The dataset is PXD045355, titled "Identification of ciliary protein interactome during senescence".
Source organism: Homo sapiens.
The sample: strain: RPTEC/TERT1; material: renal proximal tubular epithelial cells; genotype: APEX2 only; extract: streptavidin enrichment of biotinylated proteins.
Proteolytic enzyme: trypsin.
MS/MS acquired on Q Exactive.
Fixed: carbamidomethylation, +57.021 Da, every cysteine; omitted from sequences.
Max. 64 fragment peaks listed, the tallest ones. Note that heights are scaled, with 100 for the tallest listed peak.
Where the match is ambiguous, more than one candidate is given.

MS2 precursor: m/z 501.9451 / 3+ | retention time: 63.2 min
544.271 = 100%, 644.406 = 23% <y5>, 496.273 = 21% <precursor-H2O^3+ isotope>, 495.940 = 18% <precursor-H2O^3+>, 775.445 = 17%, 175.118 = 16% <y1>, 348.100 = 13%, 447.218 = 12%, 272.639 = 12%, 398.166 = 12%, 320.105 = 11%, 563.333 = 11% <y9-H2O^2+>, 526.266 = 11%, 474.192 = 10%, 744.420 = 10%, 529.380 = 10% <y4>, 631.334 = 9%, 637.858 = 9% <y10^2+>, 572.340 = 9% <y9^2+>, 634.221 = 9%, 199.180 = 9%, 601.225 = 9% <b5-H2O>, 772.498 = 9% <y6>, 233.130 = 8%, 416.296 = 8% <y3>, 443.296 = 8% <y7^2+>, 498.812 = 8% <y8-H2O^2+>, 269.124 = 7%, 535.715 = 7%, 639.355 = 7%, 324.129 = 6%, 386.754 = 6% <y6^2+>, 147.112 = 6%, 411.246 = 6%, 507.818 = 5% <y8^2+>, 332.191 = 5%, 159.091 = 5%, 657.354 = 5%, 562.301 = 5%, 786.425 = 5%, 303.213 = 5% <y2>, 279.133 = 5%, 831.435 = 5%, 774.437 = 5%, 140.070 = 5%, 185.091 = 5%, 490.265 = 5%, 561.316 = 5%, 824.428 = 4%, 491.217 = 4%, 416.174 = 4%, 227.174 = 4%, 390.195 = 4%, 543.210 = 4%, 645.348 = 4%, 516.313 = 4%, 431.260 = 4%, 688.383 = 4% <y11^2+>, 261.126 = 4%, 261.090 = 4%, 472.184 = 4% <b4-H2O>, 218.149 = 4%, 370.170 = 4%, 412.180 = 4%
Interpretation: QTMEELKDLLKR (prob. 99%)
Elemental formula: C64H114N18O21S
Theoretical neutral mass: 1502.8127 Da
Mass error: +0.5 ppm
Share of listed intensity explained: 32%
Bond coverage: 11 of 11
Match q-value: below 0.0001
Species: Homo sapiens